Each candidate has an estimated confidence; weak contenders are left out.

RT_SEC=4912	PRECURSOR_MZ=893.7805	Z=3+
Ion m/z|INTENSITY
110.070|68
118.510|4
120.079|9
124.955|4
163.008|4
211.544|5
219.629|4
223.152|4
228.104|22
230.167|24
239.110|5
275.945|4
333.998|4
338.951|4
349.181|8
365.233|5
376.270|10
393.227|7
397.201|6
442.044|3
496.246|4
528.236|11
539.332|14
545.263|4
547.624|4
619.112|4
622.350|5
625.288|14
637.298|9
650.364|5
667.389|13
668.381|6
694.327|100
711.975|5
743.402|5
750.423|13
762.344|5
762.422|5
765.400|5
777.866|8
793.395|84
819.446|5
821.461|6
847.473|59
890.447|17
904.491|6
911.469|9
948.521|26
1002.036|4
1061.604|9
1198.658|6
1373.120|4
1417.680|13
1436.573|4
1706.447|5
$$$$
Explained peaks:
| m/z | ion |
|---|---|
| 376.270 | y1 |
| 539.332 | y2 |
| 667.389 | y3 |
| 911.469 | y5 |
| 393.227 | b1 |
| 694.327 | b3 |
| 793.395 | b4 |
| 890.447 | b5 |
| 1417.680 | b10 |
| 777.866 | b11++ |
| 650.364 | y3-NH3 |
| 750.423 | y4-CH4SO |
| 847.473 | y5-CH4SO |
| 948.521 | y6-CH4SO |
| 1061.604 | y7-CH4SO |
| 1198.658 | y8-CH4SO |
| 365.233 | a1 |
| 765.400 | a4 |
| 349.181 | internal-PPPG |
| 496.246 | internal-PPPGF |
| 528.236 | internal-PPGFE |
| 625.288 | internal-PPPGFE |
| 110.070 | immonium H |
| 120.079 | immonium F |
| 230.167 | intact tag |
Possible identities:
1) [TMT6plex]-YWDVPPPGFEHITPM[Oxidation]QYK[TMT6plex] | 99%
Mods: a TMT 6/10/11-plex tag on the N-terminus, oxidation on M15 and a TMT 6/10/11-plex tag on K18
Monoisotopic mass: 2678.3609 Da
Share of listed intensity explained: 78%
Bond coverage: 10 of 17
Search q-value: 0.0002
Measured neutral mass: 2678.320 Da

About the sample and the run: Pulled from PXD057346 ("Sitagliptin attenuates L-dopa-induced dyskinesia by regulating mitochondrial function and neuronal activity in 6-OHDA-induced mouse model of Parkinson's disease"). The sample was sourced from Mus musculus. Recorded for this sample: run type: fraction series; material: striatum; mixed conditions: vehicle + L-dopa and sitagliptin + L-dopa; fraction: fraction 09. The protein sample was treated with trypsin for digestion. The spectra come from Orbitrap Exploris 240, and fragmentation was by HCD.